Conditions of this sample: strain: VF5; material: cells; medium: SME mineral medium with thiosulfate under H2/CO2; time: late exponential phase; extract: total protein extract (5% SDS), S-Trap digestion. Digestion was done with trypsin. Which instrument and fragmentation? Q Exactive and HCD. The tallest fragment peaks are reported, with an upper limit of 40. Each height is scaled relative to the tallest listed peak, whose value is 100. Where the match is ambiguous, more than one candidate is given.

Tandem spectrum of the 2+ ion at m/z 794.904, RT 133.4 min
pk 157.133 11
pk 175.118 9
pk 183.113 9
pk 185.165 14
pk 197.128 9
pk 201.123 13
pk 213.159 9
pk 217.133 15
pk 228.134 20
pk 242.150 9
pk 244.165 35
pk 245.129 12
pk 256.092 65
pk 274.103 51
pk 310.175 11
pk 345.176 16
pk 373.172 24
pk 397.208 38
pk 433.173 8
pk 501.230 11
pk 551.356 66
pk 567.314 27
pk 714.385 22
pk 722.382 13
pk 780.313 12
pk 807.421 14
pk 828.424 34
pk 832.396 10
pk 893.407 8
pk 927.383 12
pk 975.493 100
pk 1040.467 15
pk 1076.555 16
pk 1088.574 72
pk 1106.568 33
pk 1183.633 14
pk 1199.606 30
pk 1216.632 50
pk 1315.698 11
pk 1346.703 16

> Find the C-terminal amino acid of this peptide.
That is lysine (K).

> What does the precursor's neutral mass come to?
Taking the proton mass 1.00728 off the m/z and then multiplying by 2 gives 1587.793 Da.

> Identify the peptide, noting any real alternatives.
GSEVQIFNFGISYK 99%

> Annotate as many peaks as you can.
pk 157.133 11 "n/a"
pk 175.118 9 "n/a"
pk 183.113 9 "internal-IS-H2O"
pk 185.165 14 "n/a"
pk 197.128 9 "n/a"
pk 201.123 13 "internal-IS"
pk 213.159 9 "n/a"
pk 217.133 15 "n/a"
pk 228.134 20 "internal-VQ"
pk 242.150 9 "internal-QI"
pk 244.165 35 "n/a"
pk 245.129 12 "n/a"
pk 256.092 65 "b3-H2O"
pk 274.103 51 "b3"
pk 310.175 11 "y2"
pk 345.176 16 "a4"
pk 373.172 24 "b4"
pk 397.208 38 "y3"
pk 433.173 8 "n/a"
pk 501.230 11 "b5"
pk 551.356 66 "n/a"
pk 567.314 27 "y5"
pk 714.385 22 "y6"
pk 722.382 13 "n/a"
pk 780.313 12 "n/a"
pk 807.421 14 "n/a"
pk 828.424 34 "y7"
pk 832.396 10 "n/a"
pk 893.407 8 "n/a"
pk 927.383 12 "n/a"
pk 975.493 100 "y8"
pk 1040.467 15 "n/a"
pk 1076.555 16 "n/a"
pk 1088.574 72 "y9"
pk 1106.568 33 "n/a"
pk 1183.633 14 "n/a"
pk 1199.606 30 "y10-NH3"
pk 1216.632 50 "y10"
pk 1315.698 11 "y11"
pk 1346.703 16 "n/a"